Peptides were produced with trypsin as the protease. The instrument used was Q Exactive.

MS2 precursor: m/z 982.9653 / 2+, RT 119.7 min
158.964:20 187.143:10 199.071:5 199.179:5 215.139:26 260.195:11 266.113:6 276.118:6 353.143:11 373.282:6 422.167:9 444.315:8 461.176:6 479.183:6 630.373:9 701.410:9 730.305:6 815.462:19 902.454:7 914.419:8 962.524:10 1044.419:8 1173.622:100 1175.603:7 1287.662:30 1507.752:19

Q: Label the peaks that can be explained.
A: y2 +LK (260.195), y3 +I (373.282), y4 +A (444.315), y6 +AD (630.373), y7 +A (701.410), y8 +N (815.462), y9 +F (962.524), y11 +PN (1173.622), y12 +N (1287.662), y14 +GY (1507.752), b3-H2O (266.113), b4-H2O (353.143), internal SGYN (422.167)

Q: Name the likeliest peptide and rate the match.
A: EGPSSGYNPNFNAADAILK (0.90)

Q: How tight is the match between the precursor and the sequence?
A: The calculated m/z is 982.9711, so the error is -5.9 ppm.

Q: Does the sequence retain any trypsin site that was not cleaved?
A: Zero missed sites.

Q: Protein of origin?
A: Probable transporter MCH4 (MCH4, Q08268), residues 35 to 53.

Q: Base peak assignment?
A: Peak at m/z 1173.622, assigned y11: the last 11 residues (PNFNAADAILK), charge 1+.